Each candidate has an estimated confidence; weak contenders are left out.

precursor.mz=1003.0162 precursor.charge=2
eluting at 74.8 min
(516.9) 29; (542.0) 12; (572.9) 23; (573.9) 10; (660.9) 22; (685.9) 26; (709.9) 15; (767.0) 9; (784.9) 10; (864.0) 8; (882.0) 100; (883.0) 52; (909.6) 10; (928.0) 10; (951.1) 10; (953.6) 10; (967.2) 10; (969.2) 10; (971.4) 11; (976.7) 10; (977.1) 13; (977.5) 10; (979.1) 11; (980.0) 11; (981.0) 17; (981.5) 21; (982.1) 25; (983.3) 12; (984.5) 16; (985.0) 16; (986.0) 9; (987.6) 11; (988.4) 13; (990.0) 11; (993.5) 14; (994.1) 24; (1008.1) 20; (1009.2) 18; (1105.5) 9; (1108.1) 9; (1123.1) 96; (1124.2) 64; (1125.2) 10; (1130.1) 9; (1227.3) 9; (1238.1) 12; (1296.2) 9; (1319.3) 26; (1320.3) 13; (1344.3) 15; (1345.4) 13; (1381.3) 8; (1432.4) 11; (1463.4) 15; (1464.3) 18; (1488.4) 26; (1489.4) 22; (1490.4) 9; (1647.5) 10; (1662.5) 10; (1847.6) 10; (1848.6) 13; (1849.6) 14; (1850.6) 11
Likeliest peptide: (+229.16)-AGPSPAGDDVTFPEFLR
P(correct): 0.98
Formula: C88[13C]4H138N21[15N]O28; Calculated monoisotopic mass: 2004.0155 Da; Error: +1.1 ppm; Explained intensity: 43%; Bond coverage: 7 of 16; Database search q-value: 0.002; Species: Homo sapiens; Peptide ends: one end was not made by the enzyme; Stretches of unproven order: A1-G2, P3-S4, P5-A6, V10-F12, P13-R17
Ion assignments: b8 882.0; y9 1123.1; y9 13C 1124.2; b8 13C 883.0; y5 660.9; y8 1008.1; b12 1344.3; y13 1463.4; b6 709.9; prec-H2O²⁺ 993.5; b12 13C 1345.4; y10 1238.1; b4 542.0; b9-H2O 979.1; y15 1647.5; b7 767.0; b8-H2O 864.0

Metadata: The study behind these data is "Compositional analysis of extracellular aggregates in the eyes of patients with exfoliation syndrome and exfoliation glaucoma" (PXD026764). Source organism: Homo sapiens. Capsules decellularized, lysed in SDS, S-trap trypsin digestion, TMT 11-plex labeling, pH 9 reversed-phase step elution by ACN percentage, then low-pH C18 nanoLC on Orbitrap Fusion with MS3 reporter detection. The sample: material: lens capsule; fraction: 23% acetonitrile elution step. For digestion, trypsin was used. Fragment spectra were generated by CID and measured on Orbitrap Fusion. The fragment scans are low resolution (about ±0.5 m/z).